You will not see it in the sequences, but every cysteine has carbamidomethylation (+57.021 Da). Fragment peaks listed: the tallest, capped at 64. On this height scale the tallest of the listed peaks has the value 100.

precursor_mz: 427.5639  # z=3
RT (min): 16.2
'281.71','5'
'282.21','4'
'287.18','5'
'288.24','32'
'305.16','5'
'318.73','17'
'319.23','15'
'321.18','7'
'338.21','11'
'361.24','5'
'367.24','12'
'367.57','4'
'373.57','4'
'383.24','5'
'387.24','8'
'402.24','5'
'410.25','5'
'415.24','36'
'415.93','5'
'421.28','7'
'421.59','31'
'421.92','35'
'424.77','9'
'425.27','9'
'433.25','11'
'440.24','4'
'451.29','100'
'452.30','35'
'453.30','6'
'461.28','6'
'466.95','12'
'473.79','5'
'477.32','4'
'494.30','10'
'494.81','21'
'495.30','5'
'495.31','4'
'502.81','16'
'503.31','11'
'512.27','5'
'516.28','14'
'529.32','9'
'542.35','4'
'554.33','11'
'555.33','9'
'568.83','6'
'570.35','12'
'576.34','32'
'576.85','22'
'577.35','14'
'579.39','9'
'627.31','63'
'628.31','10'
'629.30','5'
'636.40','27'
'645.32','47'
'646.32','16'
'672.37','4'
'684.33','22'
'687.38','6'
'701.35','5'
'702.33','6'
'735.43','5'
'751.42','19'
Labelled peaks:
451.29 → y3
627.31 → b5-H2O
645.32 → b5
415.24 → b3-H2O
452.30 → y3 13C
421.92 → precursor-H2O+++
576.34 → y9++
636.40 → y5
684.33 → b6-H2O
751.42 → y6
318.73 → y5++
502.81 → y8++
646.32 → b5 13C
367.24 → y6-H2O++ or b9+++
338.21 → y2
433.25 → b3
628.31 → b5-H2O 13C
579.39 → y4
424.77 → y7++
321.18 → y2-NH3
702.33 → b6
512.27 → b4-H2O
Top candidate: EFRPDGKLRY
Match probability: 0.99
Other contenders: none found
Calculated mass: 1279.6673 Da
Neutral mass: 1279.670 Da
Order not shown by the fragments: R9-Y10

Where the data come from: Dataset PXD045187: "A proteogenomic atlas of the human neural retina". Sample from Homo sapiens. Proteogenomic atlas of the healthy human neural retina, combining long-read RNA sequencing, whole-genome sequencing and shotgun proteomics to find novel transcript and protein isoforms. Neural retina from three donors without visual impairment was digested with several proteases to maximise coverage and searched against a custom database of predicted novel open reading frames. Conditions of this sample: material: neural retina; clinical group: healthy (no visual impairment). Digestion of the proteins employed chymotrypsin. The experiment used timsTOF Pro 2 as its mass spectrometer. Fragments were measured at unit resolution, so match them within 0.5 m/z.